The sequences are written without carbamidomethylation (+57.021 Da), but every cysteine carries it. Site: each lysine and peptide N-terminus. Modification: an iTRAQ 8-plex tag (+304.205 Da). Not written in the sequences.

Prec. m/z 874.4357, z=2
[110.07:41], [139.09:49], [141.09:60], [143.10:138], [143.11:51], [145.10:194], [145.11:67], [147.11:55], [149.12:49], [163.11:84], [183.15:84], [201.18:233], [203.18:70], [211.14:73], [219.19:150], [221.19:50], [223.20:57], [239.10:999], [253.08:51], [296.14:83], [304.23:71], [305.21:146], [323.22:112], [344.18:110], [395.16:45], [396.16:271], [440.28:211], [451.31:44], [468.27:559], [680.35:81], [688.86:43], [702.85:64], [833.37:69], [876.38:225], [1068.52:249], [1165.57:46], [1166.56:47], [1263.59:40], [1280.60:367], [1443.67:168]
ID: not identified

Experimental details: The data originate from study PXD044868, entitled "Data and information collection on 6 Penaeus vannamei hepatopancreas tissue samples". Sample from Penaeus vannamei. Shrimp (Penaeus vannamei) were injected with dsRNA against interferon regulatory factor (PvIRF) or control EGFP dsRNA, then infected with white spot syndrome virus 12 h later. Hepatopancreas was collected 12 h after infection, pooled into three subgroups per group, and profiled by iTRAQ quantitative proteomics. The sample: material: hepatopancreas; treatment: white spot syndrome virus infection; time: 12 h post infection. Protein digestion was performed with trypsin. MS used: Q Exactive HF.